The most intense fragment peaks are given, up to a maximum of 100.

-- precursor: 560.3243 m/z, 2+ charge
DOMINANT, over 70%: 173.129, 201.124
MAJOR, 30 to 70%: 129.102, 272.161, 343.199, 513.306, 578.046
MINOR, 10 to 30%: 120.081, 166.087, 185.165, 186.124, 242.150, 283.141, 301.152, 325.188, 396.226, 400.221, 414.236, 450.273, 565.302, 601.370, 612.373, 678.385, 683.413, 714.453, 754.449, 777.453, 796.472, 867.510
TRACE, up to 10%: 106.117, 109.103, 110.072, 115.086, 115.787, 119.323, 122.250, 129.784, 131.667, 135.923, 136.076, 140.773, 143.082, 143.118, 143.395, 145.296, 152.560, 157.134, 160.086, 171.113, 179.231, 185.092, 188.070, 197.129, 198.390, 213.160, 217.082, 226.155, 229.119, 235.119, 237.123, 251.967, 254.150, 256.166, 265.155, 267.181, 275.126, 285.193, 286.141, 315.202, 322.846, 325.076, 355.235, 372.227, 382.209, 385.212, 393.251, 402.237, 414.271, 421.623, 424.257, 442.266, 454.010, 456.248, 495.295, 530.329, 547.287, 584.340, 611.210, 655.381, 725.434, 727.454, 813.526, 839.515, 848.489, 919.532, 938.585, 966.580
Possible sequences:
#1 SLAAVIDGKVF (secure, 99%)
Modifications: none
Calculated monoisotopic mass: 1118.6336 Da
Precursor error: +0.4 ppm
Explained intensity: 58%
Bond coverage: 9 of 10
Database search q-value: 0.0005
Species: Caenorhabditis elegans
Precursor neutral mass: 1118.634 Da
Residues whose order the peaks leave open: S1-L2
Peaks accounted for: y1 (166.087), y2 (265.155), y3 (393.251), y4 (450.273), y5 (565.302), y6 (678.385), y7 (777.453), y8 (848.489), y9 (919.532), b2 (201.124), b3 (272.161), b4 (343.199), b5 (442.266), y5-H2O (547.287), b3-H2O (254.150), b4-H2O (325.188), b5-H2O (424.257), a2 (173.129), a4 (315.202), a5 (414.271), internal AA-CO (115.086), internal AA (143.082), internal AV-CO (143.118), internal AV (171.113), internal VI-CO (185.165), internal GK (186.124), internal VI (213.160), internal ID (229.119), internal AAV (242.150), internal LAA (256.166), internal GKV (285.193), internal IDG (286.141), internal DGK (301.152), internal LAAV (355.235), internal VIDG (385.212), internal DGKV (400.221), internal IDGK (414.236), imm(F) (120.081)

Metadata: The material is from Caenorhabditis elegans. Sample conditions: strain: syp-4::ha(ie29); gfp::cosa-1(meIs8); genotype: HA-tagged SYP-4, GFP-tagged COSA-1; material: meiotic nuclei from germline; time: young adult (48 hours after L1); medium: peptone-enriched nematode growth medium with E. coli OP50; treatment: bait: anti-HA antibody (SYP-4::HA); extract: anti-HA immunoprecipitation, in-gel digestion. For digestion, chymotrypsin was used.